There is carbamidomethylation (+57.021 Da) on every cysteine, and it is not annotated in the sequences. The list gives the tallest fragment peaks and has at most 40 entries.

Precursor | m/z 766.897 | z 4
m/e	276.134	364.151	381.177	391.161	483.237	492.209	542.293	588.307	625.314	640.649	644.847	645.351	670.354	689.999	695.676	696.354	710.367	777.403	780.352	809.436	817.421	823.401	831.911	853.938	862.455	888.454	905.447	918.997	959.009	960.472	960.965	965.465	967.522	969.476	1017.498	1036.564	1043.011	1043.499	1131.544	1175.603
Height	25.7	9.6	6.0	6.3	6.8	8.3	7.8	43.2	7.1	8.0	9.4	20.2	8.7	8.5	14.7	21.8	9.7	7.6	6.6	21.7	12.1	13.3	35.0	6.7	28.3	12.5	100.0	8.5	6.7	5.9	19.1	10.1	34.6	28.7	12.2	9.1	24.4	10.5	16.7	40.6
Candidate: GAADKVGAFAENPLGLQNFQNIIAQNHAR (0.90)
Elemental formula: C134H210N42O41 | Calculated mass: 3063.5639 Da | Matched intensity: 39% | Protein: Uncharacterized protein (MXAN_7389, Q1CVS7) | Location: 111-139 | Neutral mass: 3063.559 Da | Residues the ladder does not order: G1-V6, G7-A8, G15-L16, Q17-Q20, N21-I22, Q25-R29
Fragment matches: 276.134 is int. GAF; 542.293 is b(6); 625.314 is y(5); 645.351 is y(17)^3; 670.354 is b(8); 696.354 is y(6); 777.403 is y(13)^2; 809.436 is y(7); 817.421 is b(9); 853.938 is y(15)-17^2; 862.455 is y(15)^2; 888.454 is b(10); 918.997 is y(16)^2; 959.009 is y(17)-17^2; 967.522 is y(17)^2; 1017.498 is b(11); 1036.564 is y(9); 1131.544 is b(12)

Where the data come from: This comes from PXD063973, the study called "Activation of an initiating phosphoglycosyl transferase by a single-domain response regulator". Derived from Myxococcus xanthus DK 1622. Enzymatic digestion was performed using trypsin. Acquisition details: instrument Orbitrap Exploris 480, fragmentation HCD.